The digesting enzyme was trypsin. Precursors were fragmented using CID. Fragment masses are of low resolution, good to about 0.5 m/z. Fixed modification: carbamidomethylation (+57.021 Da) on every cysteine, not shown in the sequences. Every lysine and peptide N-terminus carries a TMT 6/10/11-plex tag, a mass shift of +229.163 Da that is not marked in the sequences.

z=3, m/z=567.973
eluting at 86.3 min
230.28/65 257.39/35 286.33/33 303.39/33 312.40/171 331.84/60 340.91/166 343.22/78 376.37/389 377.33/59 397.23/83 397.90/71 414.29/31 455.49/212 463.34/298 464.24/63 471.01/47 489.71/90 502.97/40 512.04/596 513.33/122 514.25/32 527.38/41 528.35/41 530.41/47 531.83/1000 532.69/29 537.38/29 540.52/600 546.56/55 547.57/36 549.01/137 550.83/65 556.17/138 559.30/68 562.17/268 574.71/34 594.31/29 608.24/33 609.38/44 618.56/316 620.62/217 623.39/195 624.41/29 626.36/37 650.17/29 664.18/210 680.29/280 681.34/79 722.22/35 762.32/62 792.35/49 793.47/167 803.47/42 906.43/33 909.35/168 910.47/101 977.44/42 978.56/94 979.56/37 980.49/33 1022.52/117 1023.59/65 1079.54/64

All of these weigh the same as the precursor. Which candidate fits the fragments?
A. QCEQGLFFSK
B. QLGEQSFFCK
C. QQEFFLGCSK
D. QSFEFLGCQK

Answer: C
b and y ion matches: 4 for A, 3 for B, 13 for C and 3 for D.

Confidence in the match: very strong
Peak annotations: 376.37 [y1], 463.34 [y2], 623.39 [y3], 312.40 [y3++], 680.29 [y4], 340.91 [y4++], 793.47 [y5], 397.23 [y5++], 471.01 [y6++], 762.32 [b4], 909.35 [b5], 455.49 [b5++], 1022.52 [b6], 512.04 [b6++], 1079.54 [b7], 540.52 [b7++], 620.62 [b8++], 664.18 [b9++ or y9-H2O++], 562.17 [prec-H2O+++], 377.33 [y1 iso1], 464.24 [y2 iso1], 624.41 [y3 iso1], 681.34 [y4 iso1], 910.47 [b5 iso1], 1023.59 [b6 iso1]